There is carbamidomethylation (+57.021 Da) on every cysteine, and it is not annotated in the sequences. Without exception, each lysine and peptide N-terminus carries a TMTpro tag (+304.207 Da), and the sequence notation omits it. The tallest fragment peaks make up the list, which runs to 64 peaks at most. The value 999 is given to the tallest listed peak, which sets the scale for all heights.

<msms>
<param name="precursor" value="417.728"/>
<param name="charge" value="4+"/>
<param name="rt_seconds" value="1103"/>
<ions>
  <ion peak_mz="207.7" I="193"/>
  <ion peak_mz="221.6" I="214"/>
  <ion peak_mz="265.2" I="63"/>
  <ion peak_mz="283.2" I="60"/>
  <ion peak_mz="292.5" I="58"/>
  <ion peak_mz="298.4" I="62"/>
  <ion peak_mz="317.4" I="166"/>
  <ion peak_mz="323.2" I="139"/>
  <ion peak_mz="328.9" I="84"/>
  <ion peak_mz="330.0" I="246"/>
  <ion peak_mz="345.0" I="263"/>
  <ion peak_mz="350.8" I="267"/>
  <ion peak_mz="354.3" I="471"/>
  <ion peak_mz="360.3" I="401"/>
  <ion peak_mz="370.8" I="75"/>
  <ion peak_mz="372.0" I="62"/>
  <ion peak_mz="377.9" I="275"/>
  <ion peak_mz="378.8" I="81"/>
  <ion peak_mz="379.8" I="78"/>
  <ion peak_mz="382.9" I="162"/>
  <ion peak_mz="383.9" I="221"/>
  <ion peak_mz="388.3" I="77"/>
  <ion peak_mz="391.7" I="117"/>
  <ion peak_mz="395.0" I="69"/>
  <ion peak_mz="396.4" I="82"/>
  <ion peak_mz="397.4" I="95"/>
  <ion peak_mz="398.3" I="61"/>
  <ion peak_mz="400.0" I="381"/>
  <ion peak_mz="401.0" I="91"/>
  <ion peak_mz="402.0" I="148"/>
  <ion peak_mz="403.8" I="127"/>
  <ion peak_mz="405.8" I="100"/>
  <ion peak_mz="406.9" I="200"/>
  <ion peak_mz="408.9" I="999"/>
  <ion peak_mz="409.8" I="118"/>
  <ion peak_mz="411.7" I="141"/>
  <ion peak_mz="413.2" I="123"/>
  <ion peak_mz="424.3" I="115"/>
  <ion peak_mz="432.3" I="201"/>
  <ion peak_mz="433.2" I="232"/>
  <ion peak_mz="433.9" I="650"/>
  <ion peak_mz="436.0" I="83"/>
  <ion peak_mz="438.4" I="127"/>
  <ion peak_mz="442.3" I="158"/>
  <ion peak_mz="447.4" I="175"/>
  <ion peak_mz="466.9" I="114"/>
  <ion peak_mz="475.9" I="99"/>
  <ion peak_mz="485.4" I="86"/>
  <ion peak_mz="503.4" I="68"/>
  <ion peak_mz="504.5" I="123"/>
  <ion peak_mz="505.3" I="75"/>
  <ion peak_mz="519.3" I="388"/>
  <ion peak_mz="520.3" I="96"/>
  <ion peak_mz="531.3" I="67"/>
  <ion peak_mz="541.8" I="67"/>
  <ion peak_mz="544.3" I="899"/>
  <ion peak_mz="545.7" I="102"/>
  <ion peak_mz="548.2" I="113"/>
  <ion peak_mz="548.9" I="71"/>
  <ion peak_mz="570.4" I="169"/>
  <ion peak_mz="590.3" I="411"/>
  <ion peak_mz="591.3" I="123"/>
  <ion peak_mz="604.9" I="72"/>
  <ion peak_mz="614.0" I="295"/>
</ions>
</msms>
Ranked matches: {"HSGIGHGQASSAVR": "98%"}
Modifications: only the fixed ones
Calculated mass: 1666.8824 Da
Intensity explained: 22%
Bonds covered: 9 of 13
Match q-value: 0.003
Observed mass: 1666.883 Da
Order not fixed by the main ion series: G5-H6, S11-R14
Fragment annotation:
432.3	y4
519.3	y5
590.3	y6
388.3	y8^2+
485.4	y10^2+
541.8	y11^2+
570.4	y12^2+
614.0	y13^2+
442.3	b1
221.6	b1^2+
265.2	b2^2+
447.4	b6^2+
475.9	b7^2+
520.3	y5 iso1
591.3	y6 iso1

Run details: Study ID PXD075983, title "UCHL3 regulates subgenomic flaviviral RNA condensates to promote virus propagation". Source organism: Homo sapiens. Recorded for this sample: strain: HEK293; material: streptavidin pulldown of cell lysate; extract: biotinylated proteins (BASU proximity labelling, streptavidin enrichment); mixed conditions: ZIKV sfRNA-BoxB or control RNA motif, Zika virus or mock infection. The protease used was trypsin. Fragmentation was carried out by CID, with Q Exactive HF as the instrument. Fragment masses are of low resolution, good to about 0.5 m/z.